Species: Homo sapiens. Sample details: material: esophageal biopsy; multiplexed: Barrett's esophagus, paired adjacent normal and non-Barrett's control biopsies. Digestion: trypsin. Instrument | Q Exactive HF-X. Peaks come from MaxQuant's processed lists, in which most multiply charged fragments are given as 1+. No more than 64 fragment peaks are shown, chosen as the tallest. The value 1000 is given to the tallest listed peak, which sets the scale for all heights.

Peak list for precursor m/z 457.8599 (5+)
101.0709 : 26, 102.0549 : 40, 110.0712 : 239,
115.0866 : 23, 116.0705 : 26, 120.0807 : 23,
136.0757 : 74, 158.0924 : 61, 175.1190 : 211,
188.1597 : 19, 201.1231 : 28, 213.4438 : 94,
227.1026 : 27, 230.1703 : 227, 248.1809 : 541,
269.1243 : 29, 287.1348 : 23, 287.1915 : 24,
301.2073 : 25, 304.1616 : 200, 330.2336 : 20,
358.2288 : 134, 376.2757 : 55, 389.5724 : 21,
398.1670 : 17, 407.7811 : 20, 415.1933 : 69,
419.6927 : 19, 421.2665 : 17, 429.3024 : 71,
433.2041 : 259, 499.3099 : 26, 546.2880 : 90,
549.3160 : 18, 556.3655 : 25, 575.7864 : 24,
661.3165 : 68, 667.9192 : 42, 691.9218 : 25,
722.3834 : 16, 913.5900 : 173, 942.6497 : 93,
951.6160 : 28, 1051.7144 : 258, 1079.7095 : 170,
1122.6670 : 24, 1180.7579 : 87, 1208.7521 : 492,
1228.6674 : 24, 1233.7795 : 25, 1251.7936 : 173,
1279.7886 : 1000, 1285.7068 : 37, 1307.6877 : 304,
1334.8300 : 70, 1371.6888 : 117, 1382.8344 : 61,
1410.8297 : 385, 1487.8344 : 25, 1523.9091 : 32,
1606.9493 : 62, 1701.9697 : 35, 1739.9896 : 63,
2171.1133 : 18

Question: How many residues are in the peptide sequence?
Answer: Length: 15 residues.

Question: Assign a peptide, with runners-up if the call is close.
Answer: LK[TMT6plex]NK[TMT6plex]HEAMITDLEER
Confidence: confident, 99%

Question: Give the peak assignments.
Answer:
102.0549: Imm-E
110.0712: Imm-H
158.0924: y1-NH3
175.1190: y1
230.1703: whole tag
287.1348: y2-NH3
304.1616: y2
415.1933: y3-H2O
433.2041: y3
546.2880: y4
661.3165: y5
942.6497: b4
1051.7144: a5
1079.7095: b5
1180.7579: a6
1208.7521: b6
1251.7936: a7
1279.7886: b7
1382.8344: a8
1410.8297: b8
1523.9091: b9
1606.9493: b10-H2O
1739.9896: b11